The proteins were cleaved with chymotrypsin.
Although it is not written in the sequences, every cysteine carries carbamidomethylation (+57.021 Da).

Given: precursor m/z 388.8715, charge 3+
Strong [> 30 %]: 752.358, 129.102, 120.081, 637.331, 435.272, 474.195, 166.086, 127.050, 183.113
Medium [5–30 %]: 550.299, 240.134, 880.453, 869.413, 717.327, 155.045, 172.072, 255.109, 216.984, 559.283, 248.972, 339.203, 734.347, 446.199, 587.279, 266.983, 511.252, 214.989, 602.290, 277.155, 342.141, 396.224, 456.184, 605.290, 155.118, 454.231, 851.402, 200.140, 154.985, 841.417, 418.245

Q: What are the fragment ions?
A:
imm(F) 120.081
b2-NH3 155.045
y1 166.086
b2 172.072
b4-NH3 396.224
y3-NH3 418.245
y3 435.272
internal-DSDR 474.195
b5-NH3 511.252
y4 550.299
y5 637.331
y6-H2O 734.347
y6 752.358
b8-NH3 869.413
y7 880.453

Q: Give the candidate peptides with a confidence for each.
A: GNLKDSDRIF 99%

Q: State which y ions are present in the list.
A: y1, y3, y4, y5, y6 and y7.

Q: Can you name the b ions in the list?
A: b2.

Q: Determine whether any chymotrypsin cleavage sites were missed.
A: 1, namely after L3.